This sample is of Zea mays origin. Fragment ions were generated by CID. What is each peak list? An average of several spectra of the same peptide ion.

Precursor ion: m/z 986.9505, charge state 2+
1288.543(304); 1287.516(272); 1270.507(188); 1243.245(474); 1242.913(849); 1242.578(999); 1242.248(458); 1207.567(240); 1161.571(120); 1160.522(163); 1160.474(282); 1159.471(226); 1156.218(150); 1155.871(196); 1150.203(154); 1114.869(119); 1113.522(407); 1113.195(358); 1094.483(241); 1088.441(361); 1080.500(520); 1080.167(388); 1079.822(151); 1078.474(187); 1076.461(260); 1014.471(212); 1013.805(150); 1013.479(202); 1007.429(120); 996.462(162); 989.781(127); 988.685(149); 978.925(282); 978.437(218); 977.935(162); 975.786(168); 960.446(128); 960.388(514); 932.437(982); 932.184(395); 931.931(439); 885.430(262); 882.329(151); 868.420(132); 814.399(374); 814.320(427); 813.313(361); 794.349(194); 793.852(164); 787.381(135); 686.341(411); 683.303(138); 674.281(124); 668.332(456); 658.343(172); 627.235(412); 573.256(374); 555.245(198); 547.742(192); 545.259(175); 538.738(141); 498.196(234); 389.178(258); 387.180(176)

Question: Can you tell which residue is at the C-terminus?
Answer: Asparagine, written N.

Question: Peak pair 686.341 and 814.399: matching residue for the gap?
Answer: The peaks are 128.058 apart, matching glutamine (Q) with residue mass 128.059.

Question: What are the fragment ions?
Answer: y4 = 498.196 | y5 = 627.235 | y6 = 813.313 | y7 = 960.388 | y8 = 1088.441 | y9 = 1159.471 | y10 = 1287.516 | y12^2 = 793.852 | b4 = 387.180 | b5 = 573.256 | b6 = 686.341 | b7 = 814.399 | b8 = 885.430 | b9 = 1013.479 | y10-NH3 = 1270.507 | b5-H2O = 555.245 | b6-H2O = 668.332 | b8-NH3 = 868.420 | b9-NH3 = 996.462 | a5 = 545.259 | a6 = 658.343 | precursor-H2O^2 = 977.935 | precursor-NH3^2 = 978.437 | y12^2 M+1 = 794.349 | precursor-NH3^2 M+1 = 978.925 | b9 M+1 = 1014.471 | y9 M+1 = 1160.474

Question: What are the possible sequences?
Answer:
  GTIDWLQAQFWENNHN (very high, 99%)

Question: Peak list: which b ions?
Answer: b4, b5, b6, b7, b8 and b9.

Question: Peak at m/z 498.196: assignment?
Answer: m/z 498.196 = y4; the last 4 residues (NNHN), charge 1+.

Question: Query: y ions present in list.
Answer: y4, y5, y6, y7, y8, y9, y10 and y12.